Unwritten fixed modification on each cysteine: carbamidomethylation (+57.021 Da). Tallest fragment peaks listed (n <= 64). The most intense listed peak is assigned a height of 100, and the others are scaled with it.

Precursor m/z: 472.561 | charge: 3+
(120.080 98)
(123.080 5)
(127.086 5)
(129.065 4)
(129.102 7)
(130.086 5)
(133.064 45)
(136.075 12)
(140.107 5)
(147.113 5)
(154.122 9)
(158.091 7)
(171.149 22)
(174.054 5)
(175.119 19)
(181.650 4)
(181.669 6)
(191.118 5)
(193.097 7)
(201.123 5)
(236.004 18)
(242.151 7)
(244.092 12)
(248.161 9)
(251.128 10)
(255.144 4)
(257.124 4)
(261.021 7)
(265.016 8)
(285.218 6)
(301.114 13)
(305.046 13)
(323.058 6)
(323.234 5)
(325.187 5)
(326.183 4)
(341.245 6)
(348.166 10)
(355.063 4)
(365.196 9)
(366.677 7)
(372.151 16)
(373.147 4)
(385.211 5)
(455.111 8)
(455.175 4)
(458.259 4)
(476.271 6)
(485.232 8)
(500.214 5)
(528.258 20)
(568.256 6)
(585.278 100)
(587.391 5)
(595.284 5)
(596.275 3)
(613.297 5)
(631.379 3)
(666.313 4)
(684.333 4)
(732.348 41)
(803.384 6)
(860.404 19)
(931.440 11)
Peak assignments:
m/z 585.278: y4
m/z 120.080: immonium F
m/z 732.348: y5
m/z 528.258: y3
m/z 860.404: y7
m/z 175.119: y1
m/z 372.151: b4
m/z 301.114: b3
m/z 136.075: immonium Y
m/z 244.092: b2
m/z 931.440: y8
m/z 348.166: y2-NH3
m/z 365.196: y2
m/z 485.232: b5
m/z 366.677: y5²⁺
m/z 158.091: y1-NH3
m/z 242.151: GAI internal
m/z 568.256: y4-NH3
m/z 803.384: y6
m/z 595.284: b7-H2O
m/z 613.297: b7
m/z 257.124: QGA internal
m/z 666.313: b8-H2O
m/z 129.065: GA internal
m/z 684.333: b8
m/z 596.275: b7-NH3
Best hit: DQGAIAGAFGYW[Trp->Kynurenin]R, probability 0.90
Modifications: oxidation to kynurenine on W12
Formula: C64H90N18O19
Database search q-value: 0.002
Species: Mycobacterium tuberculosis

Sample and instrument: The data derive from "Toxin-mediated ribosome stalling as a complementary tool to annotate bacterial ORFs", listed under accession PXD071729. Sample species: Mycobacterium tuberculosis H37Rv. Digestion was done with trypsin. Analysis was carried out on Orbitrap Eclipse.